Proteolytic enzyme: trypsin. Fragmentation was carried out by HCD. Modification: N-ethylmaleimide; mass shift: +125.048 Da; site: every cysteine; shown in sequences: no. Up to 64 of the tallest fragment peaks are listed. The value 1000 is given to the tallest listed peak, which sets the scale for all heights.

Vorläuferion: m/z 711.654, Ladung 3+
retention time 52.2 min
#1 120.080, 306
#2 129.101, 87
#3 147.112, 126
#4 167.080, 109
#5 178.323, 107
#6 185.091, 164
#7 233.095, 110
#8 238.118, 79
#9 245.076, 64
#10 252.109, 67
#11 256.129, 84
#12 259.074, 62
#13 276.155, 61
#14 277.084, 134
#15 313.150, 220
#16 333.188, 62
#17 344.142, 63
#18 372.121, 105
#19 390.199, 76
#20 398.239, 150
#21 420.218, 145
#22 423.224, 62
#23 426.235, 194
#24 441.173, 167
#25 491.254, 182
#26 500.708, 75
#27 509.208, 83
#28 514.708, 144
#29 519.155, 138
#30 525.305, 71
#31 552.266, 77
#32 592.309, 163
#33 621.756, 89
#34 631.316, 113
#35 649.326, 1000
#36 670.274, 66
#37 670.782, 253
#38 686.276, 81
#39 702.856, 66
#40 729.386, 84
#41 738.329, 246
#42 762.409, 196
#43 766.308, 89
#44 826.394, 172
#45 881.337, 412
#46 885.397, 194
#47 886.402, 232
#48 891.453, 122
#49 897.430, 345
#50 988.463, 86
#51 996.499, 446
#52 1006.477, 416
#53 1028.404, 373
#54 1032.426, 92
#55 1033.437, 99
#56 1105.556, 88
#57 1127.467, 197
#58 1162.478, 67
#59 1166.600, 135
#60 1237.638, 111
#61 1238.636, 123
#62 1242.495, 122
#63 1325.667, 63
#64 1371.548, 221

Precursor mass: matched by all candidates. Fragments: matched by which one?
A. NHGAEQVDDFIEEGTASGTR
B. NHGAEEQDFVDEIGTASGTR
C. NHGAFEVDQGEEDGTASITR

It is B, NHGAEEQDFVDEIGTASGTR.

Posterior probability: 99%
Identified fragments:
- 120.080: imm(F)
- 245.076: int(DE)
- 252.109: b2
- 333.188: y3
- 344.142: int(VDE)
- 420.218: y4
- 441.173: b8 2+
- 491.254: y5
- 509.208: b5
- 514.708: b9 2+
- 592.309: y6
- 621.756: b11 2+
- 631.316: y7-H2O
- 649.326: y7
- 686.276: b12 2+
- 762.409: y8
- 766.308: b7
- 881.337: b8
- 891.453: y9
- 988.463: y10-H2O
- 1006.477: y10
- 1028.404: b9
- 1105.556: y11
- 1127.467: b10
- 1242.495: b11
- 1371.548: b12
Further peaks fit a co-eluting peptide: EMEM[+15.9949]FGEEFEK (2+), giving y1 147.112, y2 276.155, y3 423.224, y4 552.266, y6 738.329, y7 885.397, y8 1032.426